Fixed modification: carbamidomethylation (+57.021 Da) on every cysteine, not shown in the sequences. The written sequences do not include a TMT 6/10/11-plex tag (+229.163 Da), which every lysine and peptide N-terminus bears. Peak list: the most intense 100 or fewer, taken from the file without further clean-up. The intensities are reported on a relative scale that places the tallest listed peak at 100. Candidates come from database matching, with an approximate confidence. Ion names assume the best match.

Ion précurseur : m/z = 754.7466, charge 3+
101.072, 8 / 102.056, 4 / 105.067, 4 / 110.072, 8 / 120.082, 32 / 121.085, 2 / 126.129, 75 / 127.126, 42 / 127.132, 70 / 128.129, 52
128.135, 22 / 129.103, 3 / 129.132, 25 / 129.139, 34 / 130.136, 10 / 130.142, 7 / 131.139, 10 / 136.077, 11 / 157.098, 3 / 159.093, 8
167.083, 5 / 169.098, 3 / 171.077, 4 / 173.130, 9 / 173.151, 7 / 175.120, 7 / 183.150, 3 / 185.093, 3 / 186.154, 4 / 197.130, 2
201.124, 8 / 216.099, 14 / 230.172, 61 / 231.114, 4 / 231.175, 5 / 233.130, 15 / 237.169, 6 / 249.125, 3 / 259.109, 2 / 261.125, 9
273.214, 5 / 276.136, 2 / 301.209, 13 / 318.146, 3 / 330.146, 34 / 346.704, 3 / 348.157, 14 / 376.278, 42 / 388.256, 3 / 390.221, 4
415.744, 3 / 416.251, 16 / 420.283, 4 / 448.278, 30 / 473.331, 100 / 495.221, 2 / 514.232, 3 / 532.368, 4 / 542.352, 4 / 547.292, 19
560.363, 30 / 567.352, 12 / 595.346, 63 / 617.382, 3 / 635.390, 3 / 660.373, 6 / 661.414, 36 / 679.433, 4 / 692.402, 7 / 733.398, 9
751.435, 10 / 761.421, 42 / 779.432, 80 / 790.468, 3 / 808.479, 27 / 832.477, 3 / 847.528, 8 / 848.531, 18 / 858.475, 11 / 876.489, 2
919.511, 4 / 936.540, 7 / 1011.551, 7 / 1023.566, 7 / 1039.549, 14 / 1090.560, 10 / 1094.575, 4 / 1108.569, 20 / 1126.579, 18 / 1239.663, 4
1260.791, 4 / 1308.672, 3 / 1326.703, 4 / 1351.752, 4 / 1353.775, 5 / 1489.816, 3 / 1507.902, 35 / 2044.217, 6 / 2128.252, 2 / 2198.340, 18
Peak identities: 101.072 -> imm Q | 120.082 -> imm F | 121.085 -> imm F 13C | 126.129 -> reporter ion | 127.126 -> reporter ion | 127.132 -> reporter ion | 128.129 -> reporter ion | 128.135 -> reporter ion | 129.132 -> reporter ion | 129.139 -> reporter ion | 130.136 -> reporter ion | 130.142 -> reporter ion | 131.139 -> reporter ion | 136.077 -> imm Y | 157.098 -> internal PS-CO | 167.083 -> internal PS-H2O | 173.130 -> internal SL-CO | 185.093 -> internal PS | 201.124 -> internal SL | 216.099 -> internal SQ | 230.172 -> tag ion | 231.114 -> internal FT-H2O | 231.175 -> tag ion 13C | 233.130 -> internal PY-CO | 237.169 -> y2(2+) | 249.125 -> internal FT | 261.125 -> internal PY | 273.214 -> a1 | 276.136 -> internal QF | 301.209 -> b1 | 330.146 -> internal SPY-H2O | 348.157 -> internal SPY | 376.278 -> y1 | 420.283 -> a2 | 448.278 -> b2 | 473.331 -> y2 | 542.352 -> y3-H2O | 560.363 -> y3 | 567.352 -> a3 | 595.346 -> b3 | 661.414 -> y4 | 692.402 -> b4 | 733.398 -> y11-H2O(2+) | 751.435 -> a5 | 761.421 -> b5-H2O | 779.432 -> b5 | 790.468 -> y5-H2O | 808.479 -> y5 | 858.475 -> b6-H2O | 876.489 -> b6 | 919.511 -> y6-NH3 | 936.540 -> y6 | 1011.551 -> a7 | 1023.566 -> y7 | 1039.549 -> b7 | 1108.569 -> b8-H2O | 1126.579 -> b8 | 1239.663 -> b9 | 1326.703 -> b10
Best candidate: AFFPSPYSLSQFTSPK (very strong, 99%)
Mods: only the fixed ones | Formula: C103[13C]8H162N20[15N]2O28 | Theoretical neutral mass: 2261.2138 Da | Error: +1.8 ppm | Matched intensity: 82% | Backbone bonds with an ion: 15 of 15 | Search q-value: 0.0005 | From protein: Protein deglycase HchA (hchA, Q0K1I7) | Precursor neutral mass: 2261.218 Da | Stretches of unproven order: none

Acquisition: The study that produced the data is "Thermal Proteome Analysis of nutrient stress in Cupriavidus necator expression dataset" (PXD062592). This sample is of Cupriavidus necator H16 origin. The study examines how Cupriavidus necator H16 responds to nitrogen limitation, which induces PHA bioplastic production. Cells were grown 48 h in minimal gluconate medium with full or limited ammonium. They were compared by expression proteomics and by TMT-labelled thermal proteome profiling of intact cells across a heat gradient. Sample conditions: strain: H16; material: cells. enzyme=trypsin. Measured on Q Exactive. The peak lists were processed by MaxQuant, which moves fragments of known charge to their 1+ m/z.